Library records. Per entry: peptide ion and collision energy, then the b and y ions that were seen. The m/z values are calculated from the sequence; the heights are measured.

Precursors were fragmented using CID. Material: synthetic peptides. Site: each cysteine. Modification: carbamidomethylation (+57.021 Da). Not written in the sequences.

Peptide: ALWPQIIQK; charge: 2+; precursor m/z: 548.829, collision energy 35
185.128 : 4.1 b2
275.171 : 0.9 y2
315.203 : 0.1 y5²⁺
363.729 : 2.0 y6²⁺
371.208 : 22.9 b3
388.255 : 2.1 y3
456.769 : 100.0 y7²⁺
468.261 : 0.9 b4
501.340 : 0.9 y4
513.311 : 1.1 y8²⁺
596.319 : 0.5 b5
629.398 : 1.3 y5
709.403 : 2.7 b6
726.451 : 78.0 y6
822.487 : 2.0 b7
912.530 : 10.6 y7
950.546 : 3.9 b8
1025.614 : 0.1 y8

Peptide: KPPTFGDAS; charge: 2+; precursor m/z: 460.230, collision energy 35
177.087 : 11.3 y2
226.155 : 15.8 b2
286.166 : 0.3 b5²⁺
292.114 : 1.0 y3
323.208 : 1.7 b3
349.135 : 6.0 y4
372.190 : 8.7 b7²⁺
407.708 : 71.5 b8²⁺
424.255 : 36.0 b4
496.204 : 29.8 y5
571.324 : 19.6 b5
597.251 : 6.0 y6
628.345 : 6.3 b6
694.304 : 19.0 y7
743.372 : 39.2 b7
791.357 : 2.4 y8
814.409 : 100.0 b8

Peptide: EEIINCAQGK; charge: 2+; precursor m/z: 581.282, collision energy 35
204.134 : 9.4 y2
259.092 : 6.8 b2
282.134 : 0.1 y5²⁺
332.193 : 6.9 y3
339.155 : 0.5 y6²⁺
372.177 : 9.7 b3
395.697 : 8.4 y7²⁺
403.230 : 10.7 y4
452.239 : 13.9 y8²⁺
485.261 : 7.5 b4
516.761 : 2.6 y9²⁺
563.261 : 45.3 y5
599.304 : 1.8 b5
677.304 : 100.0 y6
759.334 : 1.4 b6
790.388 : 32.3 y7
830.371 : 1.9 b7
903.472 : 13.1 y8
958.430 : 4.7 b8
1015.451 : 1.4 b9
1032.514 : 0.4 y9

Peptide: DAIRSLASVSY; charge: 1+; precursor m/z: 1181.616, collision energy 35
368.182 : 0.2 y3
455.214 : 0.9 y4
456.257 : 4.2 b4
526.251 : 3.8 y5
543.289 : 1.5 b5
639.335 : 2.4 y6
656.373 : 1.5 b6
726.367 : 0.3 y7
727.410 : 2.2 b7
814.442 : 2.8 b8
882.468 : 2.4 y8
913.510 : 4.7 b9
995.552 : 3.4 y9
1000.542 : 8.5 b10
1066.589 : 100.0 y10

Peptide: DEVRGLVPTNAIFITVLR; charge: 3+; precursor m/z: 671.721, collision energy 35
194.139 : 0.1 y3²⁺
245.077 : 2.2 b2
250.627 : 0.2 b4²⁺
279.138 : 0.8 b5²⁺
288.203 : 12.0 y2
301.205 : 0.7 y5²⁺
335.680 : 1.0 b6²⁺
344.145 : 2.4 b3
374.739 : 3.7 y6²⁺
385.214 : 5.0 b7²⁺
387.271 : 19.1 y3
431.281 : 5.1 y7²⁺
433.740 : 3.3 b8²⁺
466.800 : 2.0 y8²⁺
484.264 : 5.4 b9²⁺
488.319 : 26.6 y4
500.246 : 3.7 b4
541.285 : 19.1 b10²⁺
557.268 : 9.1 b5
574.345 : 6.9 y10²⁺
576.804 : 61.8 b11²⁺
601.403 : 37.5 y5
622.872 : 36.4 y11²⁺
633.346 : 100.0 b12²⁺
672.406 : 1.1 y12²⁺
706.880 : 29.8 b13²⁺
728.948 : 20.3 y13²⁺
748.472 : 79.8 y6
757.459 : 19.0 y14²⁺
763.422 : 41.2 b14²⁺
769.420 : 50.0 b7
813.946 : 22.0 b15²⁺
835.509 : 8.3 y15²⁺
861.556 : 29.6 y7
863.480 : 16.5 b16²⁺
866.473 : 4.9 b8
920.022 : 22.4 b17²⁺
932.593 : 7.0 y8
949.565 : 2.9 y17²⁺
967.521 : 2.6 b9
1046.636 : 1.8 y9
1081.564 : 1.8 b10
1147.683 : 0.8 y10
1152.601 : 7.1 b11
1244.736 : 2.4 y11
1265.685 : 2.1 b12

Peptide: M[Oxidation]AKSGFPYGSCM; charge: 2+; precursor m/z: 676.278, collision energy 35
219.080 : 2.7 b2
310.089 : 14.8 y2
319.652 : 0.4 b6²⁺
347.175 : 4.4 b3
368.178 : 0.4 b7²⁺
397.121 : 3.9 y3
434.207 : 3.4 b4
449.710 : 1.6 b8²⁺
454.142 : 9.0 y4
478.221 : 5.2 b9²⁺
491.228 : 8.1 b5
521.737 : 8.1 b10²⁺
567.241 : 1.6 y10²⁺
601.752 : 30.4 b11²⁺
602.760 : 4.8 y11²⁺
617.206 : 8.3 y5
638.297 : 89.3 b6
714.259 : 100.0 y6
735.349 : 4.5 b7
861.327 : 6.2 y7
898.413 : 24.8 b8
918.348 : 4.3 y8
955.434 : 10.4 b9
1005.380 : 13.4 y9
1042.466 : 22.4 b10
1133.475 : 8.3 y10
1202.497 : 1.1 b11
1204.513 : 0.9 y11

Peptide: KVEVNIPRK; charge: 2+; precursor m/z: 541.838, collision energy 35
228.171 : 3.8 b2
257.179 : 0.3 y4²⁺
303.214 : 0.9 y2
314.200 : 0.5 y5²⁺
342.208 : 0.2 b6²⁺
357.213 : 4.8 b3
363.735 : 3.2 y6²⁺
390.734 : 0.3 b7²⁺
400.267 : 19.4 y3
428.256 : 12.5 y7²⁺
456.282 : 7.1 b4
468.785 : 21.2 b8²⁺
477.790 : 100.0 y8²⁺
513.351 : 11.4 y4
570.325 : 0.9 b5
627.394 : 22.6 y5
683.409 : 6.8 b6
726.462 : 20.8 y6
780.461 : 0.9 b7
855.505 : 40.7 y7
936.562 : 5.0 b8
954.573 : 23.2 y8

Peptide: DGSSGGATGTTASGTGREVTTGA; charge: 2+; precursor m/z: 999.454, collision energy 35
347.120 : 0.6 b4
349.172 : 15.6 y4
404.141 : 0.7 b5
448.240 : 3.4 y5
461.163 : 2.5 b6
518.257 : 2.3 y11²⁺
532.200 : 6.7 b7
577.283 : 3.9 y6
604.299 : 0.7 y13²⁺
633.247 : 8.7 b8
683.334 : 2.3 y15²⁺
690.269 : 4.2 b9
711.316 : 1.8 b17²⁺
733.384 : 9.9 y7
769.376 : 1.6 y17²⁺
775.838 : 10.6 b18²⁺
790.405 : 45.5 y8
791.317 : 19.3 b10
797.887 : 3.6 y18²⁺
825.372 : 39.1 b19²⁺
826.398 : 17.3 y19²⁺
869.914 : 16.3 y20²⁺
875.896 : 57.6 b20²⁺
891.453 : 19.4 y9
892.364 : 15.3 b11
913.430 : 12.4 y21²⁺
926.419 : 48.3 b21²⁺
941.940 : 12.7 y22²⁺
948.474 : 67.0 y10
954.930 : 25.2 b22²⁺
963.401 : 29.7 b12
1035.506 : 100.0 y11
1050.433 : 12.7 b13
1106.544 : 43.3 y12
1107.455 : 15.6 b14
1207.591 : 50.7 y13
1208.503 : 25.3 b15
1265.524 : 2.4 b16
1308.639 : 18.4 y14
1365.661 : 60.6 y15
1421.625 : 16.2 b17
1466.708 : 45.9 y16
1537.745 : 8.4 y17
1550.668 : 12.0 b18
1594.767 : 5.3 y18
1649.736 : 77.9 b19
1651.788 : 6.1 y19
1738.820 : 0.7 y20
1750.784 : 8.4 b20
1851.832 : 0.2 b21

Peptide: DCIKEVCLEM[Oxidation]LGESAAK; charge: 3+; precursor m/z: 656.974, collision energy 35
188.613 : 0.2 y4²⁺
218.150 : 3.0 y2
253.134 : 0.4 y5²⁺
259.126 : 2.7 b4²⁺
276.065 : 5.6 b2
289.187 : 3.2 y3
323.647 : 0.4 b5²⁺
338.187 : 1.4 y7²⁺
373.181 : 1.3 b6²⁺
376.219 : 14.1 y4
389.149 : 9.3 b3
411.705 : 11.3 y8²⁺
453.196 : 8.9 b7²⁺
476.226 : 12.0 y9²⁺
505.262 : 12.3 y5
509.738 : 11.8 b8²⁺
517.244 : 4.2 b4
532.768 : 10.6 y10²⁺
562.283 : 100.0 y6
574.260 : 31.2 b9²⁺
612.784 : 18.8 y11²⁺
646.286 : 6.4 b5
647.777 : 57.0 b10²⁺
662.318 : 0.7 y12²⁺
675.367 : 39.1 y7
704.319 : 36.0 b11²⁺
726.839 : 4.7 y13²⁺
732.830 : 14.8 b12²⁺
745.355 : 28.2 b6
790.887 : 23.4 y14²⁺
797.352 : 20.0 b13²⁺
822.403 : 40.8 y8
840.867 : 4.5 b14²⁺
847.429 : 19.7 y15²⁺
876.386 : 13.6 b15²⁺
905.386 : 20.5 b7
911.905 : 36.7 b16²⁺
927.444 : 1.2 y16²⁺
951.445 : 23.8 y9
1018.470 : 13.8 b8
1064.529 : 6.3 y10
1147.512 : 8.6 b9
1224.560 : 1.1 y11
1294.548 : 1.5 b10
1464.653 : 0.1 b12

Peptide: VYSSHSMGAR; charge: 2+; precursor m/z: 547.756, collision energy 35
175.119 : 10.7 y1
246.156 : 8.0 y2
261.129 : 2.4 y5²⁺
263.139 : 19.6 b2
303.178 : 21.7 y3
329.658 : 15.4 y6²⁺
350.171 : 7.8 b3
373.174 : 7.6 y7²⁺
416.690 : 67.6 y8²⁺
425.182 : 24.4 b8²⁺
434.218 : 15.0 y4
437.203 : 4.9 b4
498.222 : 100.0 y9²⁺
521.250 : 59.6 y5
574.262 : 12.6 b5
658.309 : 49.5 y6
661.294 : 8.1 b6
745.341 : 28.8 y7
792.334 : 4.6 b7
832.373 : 60.4 y8
849.356 : 26.2 b8
920.393 : 15.0 b9
995.436 : 7.0 y9

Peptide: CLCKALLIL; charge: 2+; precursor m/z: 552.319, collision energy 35
245.186 : 10.8 y2
274.122 : 6.9 b2
281.627 : 0.1 b4²⁺
317.146 : 0.2 b5²⁺
358.270 : 1.5 y3
373.688 : 1.3 b6²⁺
415.762 : 0.7 y7²⁺
430.230 : 38.2 b7²⁺
434.153 : 2.2 b3
471.354 : 1.1 y4
486.772 : 100.0 b8²⁺
562.248 : 2.8 b4
633.285 : 1.1 b5
670.486 : 2.6 y6
746.369 : 8.8 b6
830.517 : 5.2 y7
859.453 : 59.1 b7
943.601 : 0.1 y8
972.537 : 5.8 b8

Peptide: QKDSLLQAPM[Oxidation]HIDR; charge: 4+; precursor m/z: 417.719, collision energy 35
129.084 : 1.8 b2²⁺
145.577 : 0.1 y2²⁺
175.119 : 5.2 y1
180.768 : 0.2 y4³⁺
202.119 : 0.5 y3²⁺
230.114 : 0.3 b4²⁺
257.161 : 1.0 b2
262.131 : 3.9 y6³⁺
270.648 : 0.9 y4²⁺
285.810 : 2.9 y7³⁺
286.656 : 5.6 b5²⁺
290.146 : 3.5 y2
328.496 : 9.0 y8³⁺
343.198 : 37.4 b6²⁺
344.166 : 5.1 y5²⁺
366.190 : 30.1 y9³⁺
372.188 : 1.3 b3
392.692 : 53.0 y6²⁺
403.230 : 4.7 y3
403.885 : 5.5 y10³⁺
407.227 : 13.7 b7²⁺
422.548 : 0.1 b11³⁺
428.211 : 58.3 y7²⁺
432.896 : 0.4 y11³⁺
442.745 : 7.2 b8²⁺
459.220 : 1.2 b4
460.243 : 3.6 b12³⁺
491.272 : 0.9 b9²⁺
492.240 : 100.0 y8²⁺
498.585 : 1.8 b13³⁺
513.936 : 2.1 y13³⁺
540.289 : 5.0 y4
548.782 : 30.4 y9²⁺
564.790 : 0.5 b10²⁺
572.304 : 9.7 b5
605.324 : 0.5 y10²⁺
633.319 : 0.5 b11²⁺
648.840 : 0.6 y11²⁺
685.388 : 3.9 b6
687.324 : 1.2 y5
706.354 : 1.0 y12²⁺
747.375 : 0.1 b13²⁺
770.401 : 0.1 y13²⁺
784.377 : 3.2 y6
813.446 : 0.4 b7
855.414 : 0.4 y7
884.484 : 0.2 b8

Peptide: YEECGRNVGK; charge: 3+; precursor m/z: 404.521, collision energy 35
147.113 : 2.7 y1
152.105 : 0.1 y3²⁺
204.134 : 0.9 y2
209.126 : 0.1 y4²⁺
287.177 : 0.2 y5²⁺
293.113 : 13.1 b2
303.203 : 0.3 y3
315.688 : 2.2 y6²⁺
395.703 : 10.5 y7²⁺
398.158 : 0.5 b6²⁺
417.246 : 0.5 y4
422.156 : 0.8 b3
455.180 : 0.5 b7²⁺
460.224 : 100.0 y8²⁺
504.714 : 0.5 b8²⁺
524.746 : 31.9 y9²⁺
533.225 : 1.2 b9²⁺
573.347 : 0.1 y5
582.186 : 0.2 b4
630.368 : 0.5 y6
639.208 : 0.1 b5
790.399 : 0.2 y7
795.309 : 0.1 b6
909.352 : 0.1 b7
919.441 : 0.1 y8
1008.420 : 0.1 b8